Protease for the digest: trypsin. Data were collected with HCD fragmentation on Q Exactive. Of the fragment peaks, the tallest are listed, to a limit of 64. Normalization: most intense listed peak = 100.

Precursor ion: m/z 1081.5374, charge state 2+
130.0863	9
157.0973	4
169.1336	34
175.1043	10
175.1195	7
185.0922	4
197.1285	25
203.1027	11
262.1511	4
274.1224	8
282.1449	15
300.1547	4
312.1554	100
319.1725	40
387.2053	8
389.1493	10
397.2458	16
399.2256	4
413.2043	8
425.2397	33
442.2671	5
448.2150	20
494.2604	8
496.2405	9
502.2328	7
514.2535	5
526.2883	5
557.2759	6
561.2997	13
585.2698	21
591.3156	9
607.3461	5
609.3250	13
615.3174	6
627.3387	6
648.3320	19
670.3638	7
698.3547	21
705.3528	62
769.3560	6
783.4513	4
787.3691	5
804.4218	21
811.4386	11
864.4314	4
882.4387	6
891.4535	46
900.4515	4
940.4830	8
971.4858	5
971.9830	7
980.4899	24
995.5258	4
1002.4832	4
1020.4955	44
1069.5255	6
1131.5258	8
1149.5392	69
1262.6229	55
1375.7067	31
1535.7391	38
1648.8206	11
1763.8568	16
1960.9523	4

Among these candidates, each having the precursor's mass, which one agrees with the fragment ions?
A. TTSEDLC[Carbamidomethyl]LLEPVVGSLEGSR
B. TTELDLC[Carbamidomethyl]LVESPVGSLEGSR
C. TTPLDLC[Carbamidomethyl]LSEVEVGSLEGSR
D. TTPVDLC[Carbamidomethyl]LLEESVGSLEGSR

Answer: D, TTPVDLC[Carbamidomethyl]LLEESVGSLEGSR.

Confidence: almost certain, 99%
Peak identities: 157.10 -> int. VG, 169.13 -> int. PV-CO, 175.12 -> y1, 185.09 -> b2-H2O, 197.13 -> int. PV, 203.10 -> b2, 262.15 -> y2, 274.12 -> int. LC[Carbamidomethyl], 282.14 -> b3-H2O, 300.15 -> b3, 312.16 -> int. PVD, 319.17 -> y3, 387.21 -> int. LC[Carbamidomethyl]L, 389.15 -> int. DLC[Carbamidomethyl], 399.23 -> b4, 413.20 -> int. TPVD, 425.24 -> int. PVDL, 448.22 -> y4, 496.24 -> b5-H2O, 502.23 -> int. DLC[Carbamidomethyl]L, 514.25 -> b5, 561.30 -> y5, 585.27 -> int. PVDLC[Carbamidomethyl], 609.33 -> b6-H2O, 627.34 -> b6, 648.33 -> y6, 698.35 -> int. PVDLC[Carbamidomethyl]L, 705.35 -> y7, 769.36 -> b7-H2O, 787.37 -> b7, 804.42 -> y8, 891.45 -> y9, 900.45 -> b8, 971.49 -> y18-H2O^2, 971.98 -> y18-NH3^2, 980.49 -> y18^2, 995.53 -> b9-H2O, 1002.48 -> y10-H2O, 1020.50 -> y10, 1131.53 -> y11-H2O, 1149.54 -> y11, 1262.62 -> y12, 1375.71 -> y13, 1535.74 -> y14, 1648.82 -> y15, 1763.86 -> y16